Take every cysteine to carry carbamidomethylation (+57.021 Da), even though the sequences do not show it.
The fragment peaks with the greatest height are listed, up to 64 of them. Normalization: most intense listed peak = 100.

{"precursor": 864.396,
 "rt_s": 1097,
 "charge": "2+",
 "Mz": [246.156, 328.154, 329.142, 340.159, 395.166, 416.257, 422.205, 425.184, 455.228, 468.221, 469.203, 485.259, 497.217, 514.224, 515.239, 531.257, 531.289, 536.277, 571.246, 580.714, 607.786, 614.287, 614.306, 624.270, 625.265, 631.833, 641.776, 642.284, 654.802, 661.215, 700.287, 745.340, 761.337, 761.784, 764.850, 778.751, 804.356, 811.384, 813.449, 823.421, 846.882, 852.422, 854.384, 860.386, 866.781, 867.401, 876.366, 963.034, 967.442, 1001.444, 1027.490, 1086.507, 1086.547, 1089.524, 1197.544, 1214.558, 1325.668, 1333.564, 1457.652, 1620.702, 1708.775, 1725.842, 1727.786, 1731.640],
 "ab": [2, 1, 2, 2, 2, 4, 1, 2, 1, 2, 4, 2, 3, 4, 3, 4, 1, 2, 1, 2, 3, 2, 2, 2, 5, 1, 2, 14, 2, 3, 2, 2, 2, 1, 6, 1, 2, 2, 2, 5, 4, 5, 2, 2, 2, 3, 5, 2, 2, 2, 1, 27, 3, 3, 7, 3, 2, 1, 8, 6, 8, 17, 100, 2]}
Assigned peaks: y2+ at 246.16, y4+ at 416.26, y5+ at 531.29, y7+ at 761.34, y8+ at 876.37, y10+ at 1086.51, y11+ at 1214.56, y11++ at 607.79, y14+ at 1457.65, y15++ at 764.85, b7+ at 514.22, b8+ at 642.28, b10+ at 852.42, b11+ at 967.44, y11-NH3+ at 1197.54, b8-H2O+ at 624.27, b8-NH3+ at 625.27, a8+ at 614.29, parent+ at 1727.79
Suggested sequence: AGAAGGEQPLDDDDGLAR, 99%
Modifications: none
Molecular formula: C69H110N22O30
Monoisotopic mass: 1726.7758 Da
Intensity explained: 63%
Cleavages seen: 9 of 17
Source protein: Growth arrest-specific protein 1 (Gas1, Q01721)
Position in protein: 271-288
Protein's organism: Mus musculus

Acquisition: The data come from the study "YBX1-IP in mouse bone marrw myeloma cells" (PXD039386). The origin of the sample is Mus musculus. Conditions of this sample: material: bone marrow myeloma cells; treatment: immunoprecipitation with anti-YBX1 antibody; extract: YBX1 immunoprecipitate, in-gel trypsin digest. The digestion used trypsin. Instrument: Q Exactive HF (fragmentation by CID).